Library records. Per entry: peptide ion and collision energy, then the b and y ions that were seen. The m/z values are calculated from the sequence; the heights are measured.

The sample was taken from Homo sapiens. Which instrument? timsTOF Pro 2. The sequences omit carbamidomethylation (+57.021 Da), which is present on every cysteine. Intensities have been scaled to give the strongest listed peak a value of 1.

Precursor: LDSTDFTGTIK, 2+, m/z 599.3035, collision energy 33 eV
969.489 (1.00) y9
882.457 (0.51) y8
666.382 (0.41) y6
781.409 (0.39) y7
532.225 (0.30) b5
417.198 (0.28) b4
418.266 (0.26) y4
361.245 (0.26) y3
260.197 (0.24) y2
1084.516 (0.24) y10
837.362 (0.23) b8
519.314 (0.20) y5
679.293 (0.17) b6
316.150 (0.16) b3
938.410 (0.05) b9

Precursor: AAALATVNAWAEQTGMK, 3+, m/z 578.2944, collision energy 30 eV
564.281 (1.00) y5
764.361 (0.81) y7
712.399 (0.75) b8
475.724 (0.73) y8(2+)
760.382 (0.68) y14(2+)
327.203 (0.65) b4
693.324 (0.56) y6
436.222 (0.55) y4
598.356 (0.52) b7
335.175 (0.51) y3
783.436 (0.50) b9
950.440 (0.48) y8
1021.477 (0.39) y9
1234.589 (0.37) y11
1135.520 (0.34) y10
499.287 (0.30) b6
398.240 (0.26) b5

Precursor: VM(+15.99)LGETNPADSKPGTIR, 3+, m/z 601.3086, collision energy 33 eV
543.325 (1.00) y5
778.407 (0.77) y15(2+)
721.865 (0.51) y14(2+)
521.288 (0.35) y10(2+)
758.452 (0.29) y7
1041.569 (0.21) y10
628.833 (0.20) y12(2+)
247.111 (0.20) b2
693.355 (0.17) y13(2+)
873.479 (0.17) y8
360.195 (0.15) b3
671.420 (0.13) y6
578.309 (0.11) y11(2+)
761.350 (0.10) b7
379.730 (0.10) y7(2+)
630.300 (0.09) b12(2+)
437.243 (0.09) y8(2+)
472.762 (0.09) y9(2+)
546.259 (0.08) b5
944.516 (0.08) y9
272.166 (0.08) y5(2+)
647.307 (0.07) b6
851.925 (0.07) y16(2+)
1044.467 (0.07) b10
417.217 (0.06) b4
446.272 (0.05) y4
1256.659 (0.04) y12
929.440 (0.04) b9
1155.612 (0.02) y11

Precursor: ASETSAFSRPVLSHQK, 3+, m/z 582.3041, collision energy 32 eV
729.397 (1.00) y13(2+)
793.918 (0.69) y14(2+)
678.873 (0.51) y12(2+)
482.788 (0.49) y8(2+)
275.171 (0.42) y2
288.119 (0.39) b3
599.838 (0.38) y10(2+)
499.262 (0.37) y4
635.357 (0.35) y11(2+)
667.341 (0.33) b13(2+)
623.825 (0.27) b12(2+)
612.346 (0.24) y5
837.434 (0.24) y15(2+)
808.468 (0.23) y7
526.304 (0.21) y9(2+)
469.222 (0.18) b9(2+)
412.230 (0.09) y3
1246.643 (0.07) b12
937.437 (0.05) b9

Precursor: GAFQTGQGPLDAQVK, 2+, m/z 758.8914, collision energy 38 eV
827.462 (1.00) y8
505.241 (0.62) b5
1012.542 (0.58) y10
562.262 (0.52) b6
374.240 (0.49) y3
276.134 (0.43) b3
747.342 (0.41) b8
246.181 (0.39) y2
673.388 (0.38) y6
955.521 (0.37) y9
445.277 (0.37) y4
1113.590 (0.37) y11
404.193 (0.36) b4
690.321 (0.32) b7
957.479 (0.31) b10
1241.648 (0.26) y12
560.304 (0.25) y5
1072.506 (0.23) b11
1143.543 (0.20) b12
770.441 (0.19) y7

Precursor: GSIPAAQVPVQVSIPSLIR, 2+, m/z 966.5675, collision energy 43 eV
585.372 (1.00) y5
724.399 (0.92) b8
355.198 (0.88) b4
1012.615 (0.58) y9
698.456 (0.53) y6
1208.736 (0.53) y11
625.330 (0.52) b7
1048.579 (0.49) b11
785.488 (0.49) y7
1674.990 (0.41) y16
1307.805 (0.40) y12

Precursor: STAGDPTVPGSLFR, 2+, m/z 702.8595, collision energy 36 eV
1088.573 (1.00) y10
676.378 (0.95) y6
432.173 (0.81) b5
1145.595 (0.73) y11
876.494 (0.70) y8
973.547 (0.70) y9
729.341 (0.69) b8
630.273 (0.66) b7

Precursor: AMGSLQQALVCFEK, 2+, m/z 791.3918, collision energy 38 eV
347.138 (1.00) b4
583.254 (0.85) y4
276.155 (0.76) y2
260.106 (0.73) b3
900.461 (0.73) b9
460.222 (0.71) b5
795.407 (0.66) y6
866.444 (0.63) y7
716.340 (0.60) b7
1435.671 (0.60) b13
1306.628 (0.53) b12
682.323 (0.52) y5
588.281 (0.48) b6
787.377 (0.46) b8
1122.561 (0.44) y9
1159.560 (0.44) b11
423.224 (0.41) y3
999.529 (0.36) b10
994.503 (0.29) y8
1322.677 (0.28) y11
1235.645 (0.26) y10
1379.699 (0.10) y12

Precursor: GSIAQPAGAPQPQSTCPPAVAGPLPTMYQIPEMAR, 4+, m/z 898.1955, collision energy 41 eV
603.292 (1.00) y5
668.823 (0.77) y11(2+)
377.197 (0.75) y3
329.182 (0.59) b4
716.376 (0.52) y6
1336.639 (0.44) y11
1239.586 (0.43) y10
1551.722 (0.41) b16
457.241 (0.38) b5
753.389 (0.36) b9
978.500 (0.33) b11
1138.538 (0.32) y9
258.145 (0.32) b3
850.442 (0.32) b10
844.435 (0.30) y7
682.352 (0.29) b8
802.402 (0.29) y14(2+)
1007.498 (0.26) y8
837.921 (0.25) y15(2+)
1449.723 (0.24) y12
625.330 (0.19) b7
1674.834 (0.19) y15
1020.026 (0.16) y19(2+)
554.293 (0.14) b6

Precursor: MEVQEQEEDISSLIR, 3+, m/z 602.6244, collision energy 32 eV
575.351 (1.00) y5
688.435 (0.49) y6
261.090 (0.24) b2
488.217 (0.22) b4
401.287 (0.22) y3
360.159 (0.21) b3
488.319 (0.20) y4
659.828 (0.20) y11(2+)
1118.431 (0.19) b9
617.260 (0.18) b5
745.319 (0.17) b6
1003.404 (0.16) b8
874.361 (0.16) b7
803.462 (0.12) y7
932.505 (0.12) y8
288.203 (0.10) y2
1061.547 (0.07) y9